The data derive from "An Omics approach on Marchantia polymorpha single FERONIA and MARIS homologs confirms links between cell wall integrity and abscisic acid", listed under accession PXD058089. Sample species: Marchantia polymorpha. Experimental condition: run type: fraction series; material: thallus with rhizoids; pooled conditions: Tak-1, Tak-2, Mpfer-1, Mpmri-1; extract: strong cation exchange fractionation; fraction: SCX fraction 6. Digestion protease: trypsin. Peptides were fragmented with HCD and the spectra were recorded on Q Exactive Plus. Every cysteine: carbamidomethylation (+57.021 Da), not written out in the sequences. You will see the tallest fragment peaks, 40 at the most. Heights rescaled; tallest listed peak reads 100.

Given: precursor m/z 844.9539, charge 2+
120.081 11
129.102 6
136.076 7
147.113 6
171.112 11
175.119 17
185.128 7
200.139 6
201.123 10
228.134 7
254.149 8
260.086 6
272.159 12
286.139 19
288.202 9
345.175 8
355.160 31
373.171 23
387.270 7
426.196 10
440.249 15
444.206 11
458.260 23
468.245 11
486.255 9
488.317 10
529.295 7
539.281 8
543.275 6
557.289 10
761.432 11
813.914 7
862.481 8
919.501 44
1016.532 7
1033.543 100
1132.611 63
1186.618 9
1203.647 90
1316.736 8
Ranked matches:
- LGDSIAVNGTCLTVIR, probability 99%
Mods: only the fixed ones | Molecular formula: C71H125N21O24S | Theoretical neutral mass: 1687.8927 Da | Error: +0.3 ppm | Matched intensity: 85% | Cleavages seen: 13 of 15 | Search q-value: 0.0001 | Organism: Marchantia polymorpha | Neutral mass: 1687.893 Da
Ions assigned: 171.112 is b(2), 175.119 is y(1), 185.128 is internal IA, 201.123 is internal SI, 254.149 is internal SIA-H2O, 260.086 is internal GDS, 272.159 is internal SIA, 286.139 is b(3), 288.202 is y(2), 345.175 is a(4), 355.160 is b(4)-H2O, 373.171 is b(4), 387.270 is y(3), 458.260 is a(5), 468.245 is b(5)-H2O, 486.255 is b(5), 488.317 is y(4), 529.295 is a(6), 539.281 is b(6)-H2O, 557.289 is b(6), 761.432 is y(6), 862.481 is y(7), 919.501 is y(8), 1033.543 is y(9), 1132.611 is y(10), 1186.618 is y(11)-NH3, 1203.647 is y(11), 1316.736 is y(12)